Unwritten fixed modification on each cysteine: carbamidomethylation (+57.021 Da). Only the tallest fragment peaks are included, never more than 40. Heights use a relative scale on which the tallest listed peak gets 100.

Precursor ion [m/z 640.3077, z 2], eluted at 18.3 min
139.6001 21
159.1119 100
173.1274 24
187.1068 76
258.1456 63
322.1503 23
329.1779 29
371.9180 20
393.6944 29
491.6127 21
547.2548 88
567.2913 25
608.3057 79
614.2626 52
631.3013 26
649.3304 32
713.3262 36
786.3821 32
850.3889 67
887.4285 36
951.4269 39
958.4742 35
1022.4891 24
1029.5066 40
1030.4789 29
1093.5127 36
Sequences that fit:
  SVAATHVYEM(ox)R - confident, 99%
Formula: C54H86N16O18S; Calculated monoisotopic mass: 1278.6027 Da; Cleavages seen: 7 of 10; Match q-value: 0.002
Peak annotations:
  322.1503 y2+
  614.2626 y4+
  713.3262 y5+
  850.3889 y6+
  951.4269 y7+
  1022.4891 y8+
  1093.5127 y9+
  547.2548 y9++
  187.1068 b2+
  258.1456 b3+
  329.1779 b4+
  567.2913 b6+
  958.4742 b9+
  649.3304 y5-CH4SO+
  1029.5066 y9-CH4SO+
  159.1119 a2+
  608.3057 parent-CH4SO++
  631.3013 parent-H2O++

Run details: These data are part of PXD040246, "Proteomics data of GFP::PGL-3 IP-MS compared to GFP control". The sample was prepared from Caenorhabditis elegans. Digest: trypsin. MS instrument: Orbitrap Exploris 480 | fragmentation: HCD.